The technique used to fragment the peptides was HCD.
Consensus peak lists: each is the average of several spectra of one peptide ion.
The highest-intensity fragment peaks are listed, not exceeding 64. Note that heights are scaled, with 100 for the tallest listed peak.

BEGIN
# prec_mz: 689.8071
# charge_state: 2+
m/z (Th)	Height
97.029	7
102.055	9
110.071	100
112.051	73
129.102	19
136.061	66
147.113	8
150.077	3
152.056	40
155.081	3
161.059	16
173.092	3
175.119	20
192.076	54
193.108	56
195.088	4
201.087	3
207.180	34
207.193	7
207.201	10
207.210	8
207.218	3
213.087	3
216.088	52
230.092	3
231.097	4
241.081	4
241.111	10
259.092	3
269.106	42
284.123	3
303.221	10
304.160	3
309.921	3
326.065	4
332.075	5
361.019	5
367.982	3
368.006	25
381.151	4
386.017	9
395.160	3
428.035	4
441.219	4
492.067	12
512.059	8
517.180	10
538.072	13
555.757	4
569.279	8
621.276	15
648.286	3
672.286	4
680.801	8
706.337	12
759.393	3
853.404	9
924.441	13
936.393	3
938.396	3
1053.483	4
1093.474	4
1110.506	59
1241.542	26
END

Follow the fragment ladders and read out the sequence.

Precursor m/z 689.8071 at 2+ works out to 1377.600 Da neutral mass.

y series read C-terminus first; origin at water plus a proton (19.018):
y1 175.119: +156.101 = R
y2 304.160: +129.041 = E
y3 441.219: +137.059 = H
y4 569.279: +128.060 = Q
y5 706.337: +137.058 = H
y6 853.404: +147.067 = F
y7 924.441: +71.037 = A
y8 1053.483: +129.042 = E
y9 1110.506: +57.023 = G
y10 1241.542: +131.036 = M
From: last y ion; to: whole peptide (MH+); difference: 137.06 = H

With a proton (1.007) as the starting point, the b ladder from the N-terminus reads:
b2 269.106: +268.099 = a gap consistent with H + M
b? 938.396: +669.290 = an unread stretch
Whole peptide (MH+, less water) minus the last b ion: 422.20 = an unread stretch

HMGEAFHQHER is the matched peptide, and its calculated mass is 1377.600 Da.

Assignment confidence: 99%
Fragment matches:
immonium E	102.06
immonium H	110.07
y1	175.12
a2	241.11
b2	269.11
y2	304.16
internal QHE	395.16
y3	441.22
y9++	555.76
y4	569.28
y10++	621.28
prec-H2O++	680.80
y5	706.34
y6	853.40
y7	924.44
b8	938.40
y8	1053.48
y9-NH3	1093.47
y9	1110.51
y10	1241.54